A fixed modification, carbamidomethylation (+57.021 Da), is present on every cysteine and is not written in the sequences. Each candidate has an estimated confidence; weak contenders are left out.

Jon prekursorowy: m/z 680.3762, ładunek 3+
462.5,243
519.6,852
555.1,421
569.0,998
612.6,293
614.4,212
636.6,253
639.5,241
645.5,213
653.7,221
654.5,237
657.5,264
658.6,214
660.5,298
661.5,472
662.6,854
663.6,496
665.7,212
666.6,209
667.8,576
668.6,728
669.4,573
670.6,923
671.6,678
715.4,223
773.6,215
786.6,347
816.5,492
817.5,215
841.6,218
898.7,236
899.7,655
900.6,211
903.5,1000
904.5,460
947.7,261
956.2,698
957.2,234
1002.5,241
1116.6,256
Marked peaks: 614.4 y5, 715.4 y6 +T, 816.5 y7 +T, 903.5 y8 +S, 1002.5 y9 +V, 1116.6 y10 +N, 899.7 y16++, 956.2 y17++ +L, 639.5 b6, 462.5 b8++ +FH, 519.6 b9++ +N, 569.0 b10++ +V, 612.6 b11++ +S, 898.7 b16++, 817.5 y7 M+1, 904.5 y8 M+1
Rank 1: KLVQAVFHNVSTTIEQPK
Estimated confidence: 0.99
Elemental formula: C92H151N25O27
Calculated monoisotopic mass: 2038.1211 Da
Error: -7.0 ppm
Share of listed intensity explained: 44%
Bond coverage: 10 of 17
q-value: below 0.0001
Order taken from the database: V3-V6, F7-H8, I14-Q16, P17-K18

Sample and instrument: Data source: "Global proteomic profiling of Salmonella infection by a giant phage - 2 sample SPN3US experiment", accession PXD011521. Digestion was done with trypsin. The instrument used was LTQ Orbitrap Velos. MS2 resolution: low (0.5 m/z tolerance).